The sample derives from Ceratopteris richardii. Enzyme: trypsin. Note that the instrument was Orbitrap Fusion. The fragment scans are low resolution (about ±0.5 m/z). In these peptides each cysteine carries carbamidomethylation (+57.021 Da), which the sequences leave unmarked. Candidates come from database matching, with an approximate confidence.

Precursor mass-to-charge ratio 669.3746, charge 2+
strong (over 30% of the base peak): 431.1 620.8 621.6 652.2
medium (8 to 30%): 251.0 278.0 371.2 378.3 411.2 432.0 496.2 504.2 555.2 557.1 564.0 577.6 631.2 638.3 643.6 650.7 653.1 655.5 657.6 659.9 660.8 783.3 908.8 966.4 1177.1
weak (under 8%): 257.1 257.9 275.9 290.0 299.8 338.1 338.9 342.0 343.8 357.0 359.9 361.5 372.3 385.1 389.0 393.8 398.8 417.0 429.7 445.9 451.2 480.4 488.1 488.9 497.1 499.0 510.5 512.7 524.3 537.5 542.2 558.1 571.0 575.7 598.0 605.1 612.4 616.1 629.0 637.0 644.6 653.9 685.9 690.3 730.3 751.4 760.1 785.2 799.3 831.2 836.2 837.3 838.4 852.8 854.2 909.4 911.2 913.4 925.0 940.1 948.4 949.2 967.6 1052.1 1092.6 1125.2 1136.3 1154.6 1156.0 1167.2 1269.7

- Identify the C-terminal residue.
  Lysine, K.

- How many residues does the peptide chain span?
  Number of residues: 12.

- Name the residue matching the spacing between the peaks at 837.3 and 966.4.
  The separation is 129.1, consistent with glutamate (E) at residue mass 129.0.

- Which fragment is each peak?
  783.3: y7; 577.6: y10²⁺ +EIQ; 555.2: b5; 837.3: b8 +KPG; 966.4: b9 +E; 257.1: y2-H2O; 638.3: y6-NH3; 948.4: b9-H2O; 838.4: b8 M+1

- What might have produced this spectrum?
  IAEIQKPGEPQK
Reliability: 99%